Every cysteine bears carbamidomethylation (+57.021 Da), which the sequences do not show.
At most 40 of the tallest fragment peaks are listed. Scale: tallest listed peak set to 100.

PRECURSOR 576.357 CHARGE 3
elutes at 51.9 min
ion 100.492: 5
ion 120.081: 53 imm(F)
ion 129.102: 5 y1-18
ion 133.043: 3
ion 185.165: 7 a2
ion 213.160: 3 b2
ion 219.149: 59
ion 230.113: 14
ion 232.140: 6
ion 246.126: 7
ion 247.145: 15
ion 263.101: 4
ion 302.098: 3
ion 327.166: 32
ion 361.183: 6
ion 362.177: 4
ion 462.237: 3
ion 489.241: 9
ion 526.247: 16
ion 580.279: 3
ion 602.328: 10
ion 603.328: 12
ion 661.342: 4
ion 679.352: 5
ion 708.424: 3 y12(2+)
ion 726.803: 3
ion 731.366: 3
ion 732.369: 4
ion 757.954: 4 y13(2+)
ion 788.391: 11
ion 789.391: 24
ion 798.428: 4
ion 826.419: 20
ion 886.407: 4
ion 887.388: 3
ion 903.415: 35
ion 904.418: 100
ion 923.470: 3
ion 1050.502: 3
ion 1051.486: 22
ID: LVVSKNKPLVVQFQK
Reliability: low
Precursor neutral mass: 1726.049 Da
Further peaks fit a co-eluting peptide: VFDGELQEGR [z=2] - 232.140 -> y2, 247.145 -> b2, 361.183 -> y3, 489.241 -> y4, 602.328 -> y5, 731.366 -> y6, 788.391 -> y7, 903.415 -> y8

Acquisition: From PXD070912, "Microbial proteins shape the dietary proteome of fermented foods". The sample: material: tempeh; extract: SDS lysate, S-Trap tryptic peptides. Peptides were produced with trypsin as the protease. Setup: Orbitrap Exploris 480, HCD.